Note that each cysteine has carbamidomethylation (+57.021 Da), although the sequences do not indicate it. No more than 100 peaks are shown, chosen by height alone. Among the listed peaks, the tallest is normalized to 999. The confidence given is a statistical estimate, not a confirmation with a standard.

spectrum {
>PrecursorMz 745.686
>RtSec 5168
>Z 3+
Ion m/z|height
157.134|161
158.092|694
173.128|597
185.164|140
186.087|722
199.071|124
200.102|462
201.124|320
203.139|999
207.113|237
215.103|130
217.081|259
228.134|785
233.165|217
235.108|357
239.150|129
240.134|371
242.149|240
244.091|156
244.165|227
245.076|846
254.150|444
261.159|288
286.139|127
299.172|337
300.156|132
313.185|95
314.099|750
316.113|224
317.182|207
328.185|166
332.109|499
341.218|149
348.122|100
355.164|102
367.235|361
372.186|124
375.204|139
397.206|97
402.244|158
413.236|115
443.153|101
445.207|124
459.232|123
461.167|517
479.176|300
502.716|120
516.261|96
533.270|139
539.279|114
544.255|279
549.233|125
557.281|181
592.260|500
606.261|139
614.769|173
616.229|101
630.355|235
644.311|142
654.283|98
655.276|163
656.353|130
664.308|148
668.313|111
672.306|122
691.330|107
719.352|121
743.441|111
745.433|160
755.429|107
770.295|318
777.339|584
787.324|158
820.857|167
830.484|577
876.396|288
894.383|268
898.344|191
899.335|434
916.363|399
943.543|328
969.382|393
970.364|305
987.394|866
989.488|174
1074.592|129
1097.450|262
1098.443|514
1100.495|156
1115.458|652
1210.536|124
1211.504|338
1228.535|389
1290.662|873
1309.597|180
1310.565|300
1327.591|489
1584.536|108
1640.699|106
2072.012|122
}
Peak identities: y_2 = 203.139, b_2-H2O = 239.150, b_2-NH3 = 240.134, y_3-H2O = 299.172, y_3-NH3 = 300.156, AQL internal = 313.185, DES-H2O internal = 314.099, DEA internal = 316.113, y_3 = 317.182, LVD internal = 328.185, DES internal = 332.109, QLV internal = 341.218, b_3-NH3 = 355.164, b_3 = 372.186, FLN internal = 375.204, y_4-NH3 = 413.236, DESF internal = 479.176, b_10-H2O(2+) = 549.233, b_11-NH3(2+) = 606.261, b_11(2+) = 614.769, b_6-H2O = 654.283, b_6-NH3 = 655.276, b_12(2+) = 664.308, b_6 = 672.306, b_7-NH3 = 770.295, b_14-H2O(2+) = 777.339, b_7 = 787.324, b_15-H2O(2+) = 820.857, b_16-H2O(2+) = 894.383, b_8-H2O = 898.344, b_8-NH3 = 899.335, b_8 = 916.363, b_9-H2O = 969.382, b_9-NH3 = 970.364, b_9 = 987.394, y_9-H2O = 989.488, b_10-H2O = 1097.450, b_10-NH3 = 1098.443, b_10 = 1115.458, b_11-H2O = 1210.536, b_11-NH3 = 1211.504, b_11 = 1228.535, b_12-H2O = 1309.597, b_12-NH3 = 1310.565, b_12 = 1327.591, b_15-H2O = 1640.699
ID: QKDQGDDEAQLVDESFLNAL
Assignment confidence: 99%
Mods: none
Formula: C94H147N25O38
Calculated monoisotopic mass: 2234.0339 Da
Intensity explained: 48%
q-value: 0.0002
Measured neutral mass: 2234.036 Da
Residues whose order the peaks leave open: Q1-D3, Q4-D6, D13-L17, A19-L20

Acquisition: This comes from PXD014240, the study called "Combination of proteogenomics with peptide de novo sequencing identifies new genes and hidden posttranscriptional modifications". Organism of origin: Sordaria macrospora. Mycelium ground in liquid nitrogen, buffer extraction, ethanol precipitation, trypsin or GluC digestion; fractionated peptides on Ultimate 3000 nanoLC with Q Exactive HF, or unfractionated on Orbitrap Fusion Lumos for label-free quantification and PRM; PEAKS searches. Conditions of this sample: strain: R19027 (wild type); genotype: wild type; genome: PRJNA391581; material: mycelium; time: 7 days; medium: BMM liquid medium; method: trypsin digestion, pH 8. Proteins were digested with trypsin.